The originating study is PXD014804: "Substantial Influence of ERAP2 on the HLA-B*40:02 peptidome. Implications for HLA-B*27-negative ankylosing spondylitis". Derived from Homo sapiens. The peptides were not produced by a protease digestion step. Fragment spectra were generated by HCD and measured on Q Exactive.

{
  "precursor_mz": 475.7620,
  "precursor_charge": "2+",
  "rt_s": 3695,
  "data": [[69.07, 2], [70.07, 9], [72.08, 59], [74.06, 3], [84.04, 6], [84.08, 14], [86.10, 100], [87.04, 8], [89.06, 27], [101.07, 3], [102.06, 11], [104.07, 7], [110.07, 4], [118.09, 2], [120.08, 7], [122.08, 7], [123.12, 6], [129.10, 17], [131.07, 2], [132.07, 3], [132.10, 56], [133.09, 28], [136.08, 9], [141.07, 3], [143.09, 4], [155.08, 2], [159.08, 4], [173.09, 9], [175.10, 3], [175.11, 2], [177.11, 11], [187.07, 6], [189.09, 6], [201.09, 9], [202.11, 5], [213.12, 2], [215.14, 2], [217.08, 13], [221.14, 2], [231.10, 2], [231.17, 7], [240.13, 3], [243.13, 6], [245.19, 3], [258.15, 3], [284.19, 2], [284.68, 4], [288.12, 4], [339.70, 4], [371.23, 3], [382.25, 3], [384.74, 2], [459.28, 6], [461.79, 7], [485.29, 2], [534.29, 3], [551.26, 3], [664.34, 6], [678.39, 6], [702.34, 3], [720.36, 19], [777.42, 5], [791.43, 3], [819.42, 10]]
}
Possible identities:
1) KELYGEVI (99%)
PTMs: none
Precursor mass error: -2.7 ppm
Backbone bonds with an ion: 5 of 7
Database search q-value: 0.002
Taxon: Homo sapiens
Peaks accounted for: V immonium 72.08, E-H2O immonium 84.04, K-NH3 immonium 84.08, L/I immonium 86.10, E immonium 102.06, y1 132.10, Y immonium 136.08, internal-GE-CO 159.08, internal-GE 187.07, internal-EL-CO 215.14, y2 231.17, b2-H2O 240.13, internal-EL 243.13, b2 258.15, b3 371.23, b4 534.29, b6-H2O 702.34, b6 720.36, a7 791.43, b7 819.42